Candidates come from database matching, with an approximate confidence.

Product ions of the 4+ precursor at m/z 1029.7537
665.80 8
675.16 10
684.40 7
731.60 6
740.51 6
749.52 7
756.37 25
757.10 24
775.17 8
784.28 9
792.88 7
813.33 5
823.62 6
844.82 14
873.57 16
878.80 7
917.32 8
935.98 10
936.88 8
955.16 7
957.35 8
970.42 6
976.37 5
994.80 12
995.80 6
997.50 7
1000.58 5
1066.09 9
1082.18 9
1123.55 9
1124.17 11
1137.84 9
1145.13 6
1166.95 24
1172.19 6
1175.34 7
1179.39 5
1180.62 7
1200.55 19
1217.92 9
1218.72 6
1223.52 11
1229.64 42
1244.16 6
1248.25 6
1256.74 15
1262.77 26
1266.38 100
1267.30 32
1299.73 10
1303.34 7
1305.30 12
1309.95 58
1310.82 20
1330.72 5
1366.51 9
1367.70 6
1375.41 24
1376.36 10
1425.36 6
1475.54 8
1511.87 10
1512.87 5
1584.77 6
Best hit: TTQVSTSPAHGVTVMSPSTDIFDMIPFSPISHQSPTSAR isolated at M+1 (probable, 85%); alternatively another sequence or form (outside chance, 15%)
Modifications: none | Monoisotopic mass: 4113.9776 Da | Share of listed intensity explained: 45% | Backbone bonds with an ion: 11 of 38 | Source protein: PTB domain-containing engulfment adapter protein 1 (Gulp1, Q8K2A1) | Protein's organism: Mus musculus | Precursor neutral mass: 4114.986 Da (M+1 peak) | Residues the ladder does not order: Q3-V4, T6-S7, P8-V14, S18-D20, I21-I25, P26-I30, S31-R39
Fragment matches:
756.37: y14 2+
784.28: b8-H2O
792.88: b16 2+
873.57: b9 or y24 3+
970.42: y9
1066.09: y19 2+
1137.84: y32 3+
1200.55: y34 3+
1217.92: y22 2+
1229.64: y35 3+
1266.38: y23 2+
1305.30: y37 3+
1309.95: y24 2+
1375.41: y25 2+
1511.87: y14
1512.87: y14 13C
1584.77: b16

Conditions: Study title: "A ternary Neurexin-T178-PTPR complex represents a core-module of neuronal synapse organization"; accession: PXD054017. Species in the dataset: Mus musculus and Rattus norvegicus. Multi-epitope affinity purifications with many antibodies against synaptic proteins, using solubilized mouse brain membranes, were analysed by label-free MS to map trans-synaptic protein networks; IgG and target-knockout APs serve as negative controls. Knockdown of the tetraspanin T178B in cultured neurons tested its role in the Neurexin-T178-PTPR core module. Sample details: material: brain membrane fraction; treatment: affinity purification with anti-NRX1-3; method: Orbitrap Elite, CID top10. The digesting enzyme was trypsin. The experiment used CID for fragmentation. Low-resolution MS/MS; allow 0.5 m/z on fragment masses.